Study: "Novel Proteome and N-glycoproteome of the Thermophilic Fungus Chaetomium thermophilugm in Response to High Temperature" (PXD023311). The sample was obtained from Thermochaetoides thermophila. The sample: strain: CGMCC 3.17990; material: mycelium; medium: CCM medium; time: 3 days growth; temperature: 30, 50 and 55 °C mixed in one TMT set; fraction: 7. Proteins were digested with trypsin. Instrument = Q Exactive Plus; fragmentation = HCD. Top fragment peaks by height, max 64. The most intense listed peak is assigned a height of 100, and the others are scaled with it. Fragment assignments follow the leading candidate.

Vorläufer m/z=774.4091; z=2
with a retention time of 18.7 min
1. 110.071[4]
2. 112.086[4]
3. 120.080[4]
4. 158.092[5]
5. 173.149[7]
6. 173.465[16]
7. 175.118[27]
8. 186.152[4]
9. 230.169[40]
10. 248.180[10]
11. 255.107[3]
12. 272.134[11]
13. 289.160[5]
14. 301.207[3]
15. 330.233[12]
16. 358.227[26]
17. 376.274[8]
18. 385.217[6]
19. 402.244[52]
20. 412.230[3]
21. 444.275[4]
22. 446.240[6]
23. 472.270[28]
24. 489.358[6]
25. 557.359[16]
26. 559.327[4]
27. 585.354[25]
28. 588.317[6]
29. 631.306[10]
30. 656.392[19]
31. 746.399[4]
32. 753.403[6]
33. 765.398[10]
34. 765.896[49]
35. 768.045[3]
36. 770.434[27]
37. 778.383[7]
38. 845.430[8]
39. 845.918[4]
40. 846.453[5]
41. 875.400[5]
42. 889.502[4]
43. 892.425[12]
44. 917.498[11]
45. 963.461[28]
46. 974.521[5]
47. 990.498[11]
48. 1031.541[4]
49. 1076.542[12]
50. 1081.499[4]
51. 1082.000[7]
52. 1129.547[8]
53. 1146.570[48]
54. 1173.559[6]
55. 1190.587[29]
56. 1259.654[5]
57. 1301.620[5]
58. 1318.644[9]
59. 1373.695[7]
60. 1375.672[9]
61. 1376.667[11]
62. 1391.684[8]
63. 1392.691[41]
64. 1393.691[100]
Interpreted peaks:
402.244: y3
765.896: precursor-NH3^2
1146.570: b9
230.169: cleaved tag
1190.587: y11
963.461: y9
472.270: b2
770.434: b5
175.118: y1
358.227: b1
585.354: b3
656.392: b4
557.359: a3
892.425: y8
330.233: a1
1076.542: y10
272.134: y2-NH3
917.498: b6
765.398: precursor-H2O^2
1129.547: b9-NH3
1373.695: b11
778.383: y7
1173.559: y11-NH3
446.240: IANF internal
753.403: b5-NH3
385.217: y3-NH3
875.400: y8-NH3
158.092: y1-NH3
289.160: y2
1259.654: b10
974.521: b7
120.080: F immonium
444.275: a2
889.502: a6
112.086: R-NH3 immonium
1031.541: b8
Best candidate: (tmt)-QNIANFGGDINR (confidence 99%)
PTMs: a TMT 6/10/11-plex tag on the N-terminus
Elemental formula: C63[13C]4H107N20[15N]O21
Calculated mass: 1546.8055 Da
Precursor error: -1.2 ppm
Bonds covered: 11 of 11
Protein match: Carboxylic ester hydrolase (CTHT_0021930, G0S3Z0)
Species: Chaetomium thermophilum
Neutral mass: 1546.804 Da
Order taken from the database: none